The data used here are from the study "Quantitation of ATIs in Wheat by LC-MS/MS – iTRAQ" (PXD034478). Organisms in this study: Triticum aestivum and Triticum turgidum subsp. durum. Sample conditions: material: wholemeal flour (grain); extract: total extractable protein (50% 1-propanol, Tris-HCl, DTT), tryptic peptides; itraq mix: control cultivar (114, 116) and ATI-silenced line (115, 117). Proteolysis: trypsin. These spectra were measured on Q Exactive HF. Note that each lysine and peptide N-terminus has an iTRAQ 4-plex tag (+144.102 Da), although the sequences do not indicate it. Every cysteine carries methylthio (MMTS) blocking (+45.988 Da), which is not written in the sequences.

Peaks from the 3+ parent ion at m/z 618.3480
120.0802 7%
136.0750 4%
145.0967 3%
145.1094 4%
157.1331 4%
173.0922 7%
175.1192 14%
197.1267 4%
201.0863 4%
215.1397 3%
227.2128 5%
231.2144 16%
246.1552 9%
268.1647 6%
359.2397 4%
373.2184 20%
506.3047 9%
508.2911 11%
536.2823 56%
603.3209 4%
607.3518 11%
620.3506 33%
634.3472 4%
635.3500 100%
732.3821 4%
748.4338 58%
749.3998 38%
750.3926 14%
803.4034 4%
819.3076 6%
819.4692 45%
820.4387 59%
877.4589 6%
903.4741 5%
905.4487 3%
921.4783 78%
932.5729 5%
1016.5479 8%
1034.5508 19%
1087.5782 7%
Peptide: LDYVLALTAENFLAR (confident)
PTMs: only the fixed ones; Theoretical neutral mass: 1852.0216 Da; Mass error: +0.3 ppm; Share of listed intensity explained: 89%; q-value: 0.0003; Precursor neutral mass: 1852.022 Da; Order not fixed by the main ion series: L1-D2
Fragment assignments: 120.0802: imm F, 136.0750: imm Y, 145.0967: internal TA-CO, 145.1094: whole tag, 173.0922: internal TA, 175.1192: y1, 197.1267: internal LT-H2O, 201.0863: internal AE, 215.1397: internal LT, 246.1552: y2, 359.2397: y3, 373.2184: b2, 506.3047: y4, 508.2911: a3, 536.2823: b3, 603.3209: y5-NH3, 607.3518: a4, 620.3506: y5, 635.3500: b4, 748.4338: b5, 749.3998: y6, 803.4034: y7-NH3, 819.4692: b6, 820.4387: y7, 903.4741: y8-H2O, 921.4783: y8, 1016.5479: y9-H2O, 1034.5508: y9, 1087.5782: y10-H2O